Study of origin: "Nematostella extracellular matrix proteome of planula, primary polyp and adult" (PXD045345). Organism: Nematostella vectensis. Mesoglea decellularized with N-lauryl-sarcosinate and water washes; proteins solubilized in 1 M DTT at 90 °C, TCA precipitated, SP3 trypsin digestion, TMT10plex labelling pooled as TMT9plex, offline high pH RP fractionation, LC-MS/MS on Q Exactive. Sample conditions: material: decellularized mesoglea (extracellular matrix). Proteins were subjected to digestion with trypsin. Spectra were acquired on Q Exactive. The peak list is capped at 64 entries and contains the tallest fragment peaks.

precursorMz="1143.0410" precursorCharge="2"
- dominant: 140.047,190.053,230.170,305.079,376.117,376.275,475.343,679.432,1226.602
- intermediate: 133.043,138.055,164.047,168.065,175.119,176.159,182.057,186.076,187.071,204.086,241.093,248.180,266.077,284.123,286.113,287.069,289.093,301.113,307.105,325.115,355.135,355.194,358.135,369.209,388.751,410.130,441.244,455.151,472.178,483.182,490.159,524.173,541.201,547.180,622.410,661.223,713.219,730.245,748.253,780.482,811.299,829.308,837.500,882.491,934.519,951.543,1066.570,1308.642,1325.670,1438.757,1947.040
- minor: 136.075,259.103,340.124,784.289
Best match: [Acetyl]-M[Oxidation]DANGNSVIVC[Carbamidomethyl]DNGTGFVK[TMT6plex]
Assignment confidence: high, 99%
PTMs: acetylation on the N-terminus, oxidation on M1, carbamidomethylation on C11 and a TMT 6/10/11-plex tag on K19; Calculated monoisotopic mass: 2284.0667 Da; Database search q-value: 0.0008; From protein: Uncharacterized protein (NEMVEDRAFT_v1g186733, A7S7W1); Position in protein: 1-19; Protein's organism: Nematostella vectensis; Observed mass: 2284.067 Da; Order not shown by the fragments: none
Peak annotations:
- y1, 376.275
- y2, 475.343
- y3, 622.410
- y4, 679.432
- y5, 780.482
- y6, 837.500
- y7, 951.543
- y8, 1066.570
- y9, 1226.602
- y10, 1325.670
- y11, 1438.757
- b1, 190.053
- b2, 305.079
- b3, 376.117
- b4, 490.159
- b5, 547.180
- b6, 661.223
- b7, 748.253
- y7-NH3, 934.519
- y10-NH3, 1308.642
- b2-H2O, 287.069
- b5-CH4SO, 483.182
- b7-H2O, 730.245
- b8-H2O, 829.308
- internal DA, 187.071
- internal GNS-H2O, 241.093
- internal GNS, 259.103
- internal NGN, 286.113
- internal DAN, 301.113
- internal DANG, 358.135
- imm. C(cam), 133.043
- cleaved tag, 230.170